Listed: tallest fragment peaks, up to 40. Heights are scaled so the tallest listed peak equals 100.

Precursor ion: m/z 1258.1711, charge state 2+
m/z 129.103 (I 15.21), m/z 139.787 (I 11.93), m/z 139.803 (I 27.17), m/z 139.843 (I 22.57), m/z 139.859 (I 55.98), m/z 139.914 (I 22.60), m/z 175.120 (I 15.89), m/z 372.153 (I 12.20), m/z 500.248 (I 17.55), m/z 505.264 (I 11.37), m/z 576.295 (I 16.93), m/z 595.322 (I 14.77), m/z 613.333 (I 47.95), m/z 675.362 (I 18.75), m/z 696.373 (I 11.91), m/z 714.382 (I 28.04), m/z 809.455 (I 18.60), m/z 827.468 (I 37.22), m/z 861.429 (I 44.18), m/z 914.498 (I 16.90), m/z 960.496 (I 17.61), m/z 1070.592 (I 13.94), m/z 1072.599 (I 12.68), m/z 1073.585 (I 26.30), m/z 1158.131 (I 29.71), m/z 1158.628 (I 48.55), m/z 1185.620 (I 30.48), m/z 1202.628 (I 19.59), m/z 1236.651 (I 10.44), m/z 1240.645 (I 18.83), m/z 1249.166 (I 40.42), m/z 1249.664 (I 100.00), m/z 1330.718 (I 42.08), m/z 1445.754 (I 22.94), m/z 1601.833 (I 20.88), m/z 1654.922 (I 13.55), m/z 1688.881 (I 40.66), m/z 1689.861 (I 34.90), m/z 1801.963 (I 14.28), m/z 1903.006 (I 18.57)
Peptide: AEGNKLTISGVDKELVGEVAAQMR (0.99)
Monoisotopic mass: 2514.3112 Da
Error: +6.5 ppm
Cleavages seen: 17 of 23
Measured neutral mass: 2514.328 Da
Fragment assignments:
m/z 129.103 (I 15.21) = none, m/z 139.787 (I 11.93) = none, m/z 139.803 (I 27.17) = none, m/z 139.843 (I 22.57) = none, m/z 139.859 (I 55.98) = none, m/z 139.914 (I 22.60) = none, m/z 175.120 (I 15.89) = y1, m/z 372.153 (I 12.20) = b4, m/z 500.248 (I 17.55) = b5, m/z 505.264 (I 11.37) = y4, m/z 576.295 (I 16.93) = y5, m/z 595.322 (I 14.77) = b6-H2O, m/z 613.333 (I 47.95) = b6, m/z 675.362 (I 18.75) = y6, m/z 696.373 (I 11.91) = b7-H2O, m/z 714.382 (I 28.04) = b7, m/z 809.455 (I 18.60) = b8-H2O, m/z 827.468 (I 37.22) = b8, m/z 861.429 (I 44.18) = y8, m/z 914.498 (I 16.90) = b9, m/z 960.496 (I 17.61) = y9, m/z 1070.592 (I 13.94) = b11, m/z 1072.599 (I 12.68) = y20++, m/z 1073.585 (I 26.30) = y10, m/z 1158.131 (I 29.71) = y22++, m/z 1158.628 (I 48.55) = y22++ 13C, m/z 1185.620 (I 30.48) = b12, m/z 1202.628 (I 19.59) = y11, m/z 1236.651 (I 10.44) = none, m/z 1240.645 (I 18.83) = none, m/z 1249.166 (I 40.42) = p-H2O++, m/z 1249.664 (I 100.00) = p-NH3++, m/z 1330.718 (I 42.08) = y12, m/z 1445.754 (I 22.94) = y13, m/z 1601.833 (I 20.88) = y15, m/z 1654.922 (I 13.55) = b16, m/z 1688.881 (I 40.66) = y16, m/z 1689.861 (I 34.90) = none, m/z 1801.963 (I 14.28) = y17, m/z 1903.006 (I 18.57) = y18

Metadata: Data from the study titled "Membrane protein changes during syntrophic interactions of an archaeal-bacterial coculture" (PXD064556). Organisms in this study: Nitratidesulfovibrio vulgaris str. Hildenborough and Methanococcus maripaludis S2. Sample conditions: material: whole cells; medium: CCMA medium, anaerobic, 37 °C; time: stationary phase. Peptides were produced with trypsin as the protease. Instrument: Orbitrap Exploris 480; fragmentation: HCD.